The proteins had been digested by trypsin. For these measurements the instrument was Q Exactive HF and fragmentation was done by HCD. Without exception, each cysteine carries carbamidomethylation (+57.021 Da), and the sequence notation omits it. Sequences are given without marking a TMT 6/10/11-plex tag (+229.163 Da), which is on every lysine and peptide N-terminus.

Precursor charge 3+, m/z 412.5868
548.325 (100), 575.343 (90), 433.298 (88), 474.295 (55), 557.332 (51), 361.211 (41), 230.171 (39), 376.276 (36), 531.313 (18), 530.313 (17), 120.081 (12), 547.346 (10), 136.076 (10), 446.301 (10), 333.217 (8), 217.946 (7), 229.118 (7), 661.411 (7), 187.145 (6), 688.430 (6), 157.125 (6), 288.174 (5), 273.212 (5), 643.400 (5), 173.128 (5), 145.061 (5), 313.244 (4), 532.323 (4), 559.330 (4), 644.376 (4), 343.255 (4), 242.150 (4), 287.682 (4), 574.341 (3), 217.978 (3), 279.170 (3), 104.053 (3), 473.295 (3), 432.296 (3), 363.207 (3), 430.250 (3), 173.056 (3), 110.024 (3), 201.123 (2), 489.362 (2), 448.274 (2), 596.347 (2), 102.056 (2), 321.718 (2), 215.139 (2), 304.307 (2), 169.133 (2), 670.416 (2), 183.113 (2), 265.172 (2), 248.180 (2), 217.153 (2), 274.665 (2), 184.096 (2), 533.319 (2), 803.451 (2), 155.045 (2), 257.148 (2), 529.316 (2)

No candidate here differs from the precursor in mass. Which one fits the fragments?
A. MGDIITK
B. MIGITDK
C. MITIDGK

C fits best.

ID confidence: 0.99
Peaks accounted for: 104.053 Imm-M, 145.061 int(DG-CO), 173.056 int(DG), 187.145 int(IT-CO), 201.123 int(ID-CO), 215.139 int(IT), 217.153 y2^2, 229.118 int(ID), 230.171 cleaved tag, 274.665 y3^2, 333.217 a1, 361.211 b1, 376.276 y1, 433.298 y2, 446.301 a2, 474.295 b2, 530.313 y3-H2O, 547.346 a3, 548.325 y3, 557.332 b3-H2O, 575.343 b3, 643.400 y4-H2O, 644.376 y4-NH3, 661.411 y4, 670.416 b4-H2O, 688.430 b4, 803.451 b5